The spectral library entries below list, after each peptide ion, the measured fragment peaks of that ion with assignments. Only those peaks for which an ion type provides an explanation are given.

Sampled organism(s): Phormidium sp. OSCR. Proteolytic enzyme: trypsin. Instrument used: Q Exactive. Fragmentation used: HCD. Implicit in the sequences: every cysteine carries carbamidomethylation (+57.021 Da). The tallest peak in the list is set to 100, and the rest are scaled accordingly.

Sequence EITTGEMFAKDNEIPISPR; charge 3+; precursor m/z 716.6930
175.109 2 internal TT-CO
175.121 4 y(1)
185.092 7 internal SP
200.140 3 internal AK
203.102 3 internal TT
215.139 49 a(2)
225.123 5 b(2)-H2O
243.134 10 b(2)
244.093 2 internal NE
255.145 4 y(2)-NH3
272.172 6 y(2)
285.174 13 y(5)++
288.119 5 internal TGE
318.112 3 internal GEM
326.171 9 b(3)-H2O
342.177 2 y(3)-NH3
344.181 3 b(3)
359.203 10 y(3)
389.167 4 internal TTGE
427.220 3 b(4)-H2O
472.289 5 y(4)
552.316 3 y(5)-NH3
569.340 100 y(5)
584.817 3 y(10)++
613.282 5 b(6)-H2O
620.339 3 y(11)++
693.871 4 y(12)++
744.324 2 b(7)-H2O
759.392 5 y(13)++
852.424 9 y(15)++
902.944 7 y(16)++
953.471 14 y(17)++
1040.535 13 y(9)
1168.633 6 y(10)
1337.609 2 b(12)
1386.739 3 y(12)
ID confidence: very strong, 99%

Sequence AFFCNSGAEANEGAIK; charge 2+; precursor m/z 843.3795
120.081 100 imm F
129.102 13 y(1)-H2O
130.086 13 y(1)-NH3
133.043 12 imm C(cam)
147.112 16 y(1)
191.118 54 a(2)
202.082 3 internal NS
219.113 49 b(2)
260.197 10 y(2)
275.080 14 internal CN
280.112 5 internal FC-CO
308.106 27 internal FC
331.235 4 y(3)
366.180 18 b(3)
388.255 22 y(4)
422.149 3 internal FCN
517.297 12 y(5)
631.338 19 y(6)
702.376 27 y(7)
710.258 4 b(6)-NH3
813.399 4 y(8)-H2O
831.417 29 y(8)
902.461 19 y(9)
959.476 54 y(10)
1046.508 46 y(11)
1143.535 11 y(12)-NH3
1160.549 57 y(12)
1302.570 3 y(13)-H2O
1303.568 6 y(13)-NH3
1320.576 22 y(13)
1467.664 9 y(14)
ID confidence: very strong, 99%

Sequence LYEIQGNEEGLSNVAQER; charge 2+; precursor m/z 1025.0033
175.119 25 y(1)
242.149 18 internal IQ
249.159 59 a(2)
277.154 70 b(2)
293.113 16 internal YE
304.161 19 y(2)
353.181 6 internal EIQ-H2O
371.191 13 internal EIQ
388.188 4 b(3)-H2O
406.197 100 b(3)
432.220 25 y(3)
503.258 52 y(4)
519.279 17 b(4)
534.253 12 internal YEIQ
602.320 13 y(5)
716.366 21 y(6)
803.399 54 y(7)
916.483 15 y(8)
973.504 57 y(9)
1102.540 38 y(10)
1231.595 17 y(11)
1345.621 15 y(12)
1385.637 12 y(13)-NH3
1402.658 78 y(13)
1513.680 28 y(14)-NH3
1530.714 41 y(14)
1772.826 4 y(16)
ID confidence: strong, 90%

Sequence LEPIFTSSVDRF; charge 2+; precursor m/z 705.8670
102.055 2 imm E
120.081 15 imm F
183.149 100 internal PI-CO
211.144 57 internal PI
215.139 45 a(2)
221.127 2 internal FT-CO
233.165 7 internal IF-CO
243.133 23 b(2)
249.122 3 internal FT
261.159 5 internal IF
322.186 12 y(2)
340.186 5 b(3)
358.212 16 internal PIF
437.214 3 y(3)
459.256 5 internal PIFT
536.280 4 y(4)
575.796 5 y(10)-H2O++
584.802 38 y(10)++
623.315 10 y(5)
710.346 28 y(6)
811.392 46 y(7)
940.445 3 y(8)-H2O
958.460 97 y(8)
1071.545 14 y(9)
1168.600 38 y(10)
ID confidence: very strong, 99%

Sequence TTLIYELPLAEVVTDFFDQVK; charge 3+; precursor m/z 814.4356
173.127 5 internal VT-CO
175.106 11 a(2)
183.112 8 internal VT-H2O
183.148 18 internal LP-CO
185.091 22 b(2)-H2O
187.143 16 internal TL-CO
201.086 18 internal AE
201.121 14 internal VT
203.101 14 b(2)
211.143 19 internal LP
215.138 16 internal TL
244.091 8 internal DQ
246.180 11 y(2)
249.158 8 internal IY-CO
263.099 5 internal DF
277.153 5 internal IY
282.180 22 internal PLA
293.111 17 internal YE
298.173 77 b(3)-H2O
300.153 10 internal AEV
316.184 30 b(3)
356.225 12 y(3)-H2O
357.214 10 y(3)-NH3
364.146 9 internal TDF
374.237 20 y(3)
401.274 10 a(4)
406.195 15 internal IYE
411.218 35 internal PLAE
429.269 24 b(4)
489.265 26 y(4)
510.291 18 internal PLAEV
519.277 10 internal LIYE
609.357 11 internal PLAEVV
636.331 33 y(5)
703.356 12 b(6)-H2O
721.371 25 b(6)
783.399 42 y(6)
816.443 22 b(7)-H2O
834.458 20 b(7)
898.423 48 y(7)
931.510 8 b(8)
999.469 100 y(8)
1098.535 62 y(9)
1115.623 13 b(10)
1197.602 17 y(10)
1244.656 10 b(11)
1326.655 12 y(11)
1397.687 12 y(12)
1607.817 11 y(14)
ID confidence: very strong, 99%

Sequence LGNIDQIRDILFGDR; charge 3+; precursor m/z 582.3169
120.080 46 imm F
143.117 42 a(2)
158.092 8 y(1)-NH3
171.112 41 b(2)
172.071 4 internal GN
175.118 62 y(1)
200.138 18 internal NI-CO
228.133 12 internal NI
285.154 35 b(3)
347.164 14 y(3)
494.234 26 y(4)
496.262 8 y(8)++
513.271 9 internal DQIR
552.809 4 y(9)++
607.317 19 y(5)
616.838 40 y(10)++
674.351 51 y(11)++
720.395 17 y(6)
730.892 25 y(12)++
779.398 4 y(13)-NH3++
787.913 39 y(13)++
807.912 19 y(14)-NH3++
816.424 100 y(14)++
974.508 3 y(8)-NH3
ID confidence: very strong, 99%